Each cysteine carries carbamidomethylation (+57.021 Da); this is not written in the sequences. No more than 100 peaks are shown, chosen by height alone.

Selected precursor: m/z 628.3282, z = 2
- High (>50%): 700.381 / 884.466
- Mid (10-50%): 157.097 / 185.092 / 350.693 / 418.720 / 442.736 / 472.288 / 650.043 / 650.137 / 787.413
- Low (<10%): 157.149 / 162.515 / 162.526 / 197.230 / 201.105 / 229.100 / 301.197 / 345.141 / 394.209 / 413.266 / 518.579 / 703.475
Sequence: [Gln->pyro-Glu]-QFLPSPMPISR
Certainty: good, 90%
Modifications: cyclisation to pyroglutamate on the N-terminus | Calculated mass: 1254.6431 Da | Share of listed intensity explained: 76%
Peak identities: 472.288 y4, 700.381 y6, 350.693 y6++, 787.413 y7, 394.209 y7++, 884.466 y8, 442.736 y8++, 157.097 internal PS-CO, 185.092 internal PS, 201.105 internal PM-CO, 229.100 internal PM

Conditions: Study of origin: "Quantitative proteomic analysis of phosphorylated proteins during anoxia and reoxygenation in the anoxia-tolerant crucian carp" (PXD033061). Organism of origin: Carassius carassius. Recorded for this sample: material: brain; extract: phosphopeptides (TiO2 enrichment). Enzymatic digestion was performed using trypsin. The instrument in this experiment was Q Exactive.